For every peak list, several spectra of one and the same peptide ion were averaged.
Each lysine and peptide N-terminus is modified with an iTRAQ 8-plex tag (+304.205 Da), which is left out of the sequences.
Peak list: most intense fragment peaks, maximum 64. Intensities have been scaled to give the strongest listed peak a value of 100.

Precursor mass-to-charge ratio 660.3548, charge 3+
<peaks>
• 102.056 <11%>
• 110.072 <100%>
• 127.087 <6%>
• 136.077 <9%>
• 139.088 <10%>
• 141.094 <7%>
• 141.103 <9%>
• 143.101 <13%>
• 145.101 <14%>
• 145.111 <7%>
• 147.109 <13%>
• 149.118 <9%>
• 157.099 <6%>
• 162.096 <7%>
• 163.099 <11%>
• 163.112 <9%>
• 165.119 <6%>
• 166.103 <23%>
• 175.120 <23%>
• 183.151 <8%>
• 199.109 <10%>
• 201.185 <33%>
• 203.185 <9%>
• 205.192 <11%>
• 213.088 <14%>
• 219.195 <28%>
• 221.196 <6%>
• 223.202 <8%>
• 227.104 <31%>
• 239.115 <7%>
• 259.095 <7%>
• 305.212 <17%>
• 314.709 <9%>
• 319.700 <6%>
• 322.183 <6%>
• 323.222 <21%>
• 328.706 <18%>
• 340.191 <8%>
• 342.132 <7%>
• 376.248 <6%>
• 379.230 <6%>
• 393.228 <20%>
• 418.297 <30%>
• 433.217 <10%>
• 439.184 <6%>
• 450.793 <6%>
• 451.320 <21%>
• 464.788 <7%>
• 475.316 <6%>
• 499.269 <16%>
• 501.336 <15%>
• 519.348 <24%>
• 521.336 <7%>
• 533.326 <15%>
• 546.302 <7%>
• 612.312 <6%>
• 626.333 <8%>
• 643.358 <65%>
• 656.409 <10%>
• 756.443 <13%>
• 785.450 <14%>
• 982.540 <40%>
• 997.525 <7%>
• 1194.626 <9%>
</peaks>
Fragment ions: 102.056 imm(E), 110.072 imm(H), 175.120 y1, 199.109 int EP-28, 213.088 int PD, 227.104 int EP, 239.115 int TH, 305.212 intact tag, 319.700 b3-18^2+, 322.183 y6^2+, 328.706 b3^2+, 340.191 int PEI, 342.132 int EPD, 393.228 b4^2+, 418.297 b1, 433.217 y4, 439.184 int EPDP, 499.269 b6^2+, 501.336 b2-18, 519.348 b2, 546.302 y5, 612.312 b8^2+, 626.333 y6-17, 643.358 y6, 656.409 b3, 756.443 y7, 785.450 b4, 982.540 y9, 997.525 b6, 1194.626 y11
Interpretation: ITHEPDPEIPLGSNR
Conf.: 99%
Elemental formula: C79[13C]7H139N24[15N]O28
Calculated monoisotopic mass: 1978.0427 Da
Backbone bonds with an ion: 10 of 14
Species: Escherichia coli
Order not shown by the fragments: P5-D6, P7-E8, G12-N14

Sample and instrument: The sample was prepared from Escherichia coli. Fragment ions were generated by HCD.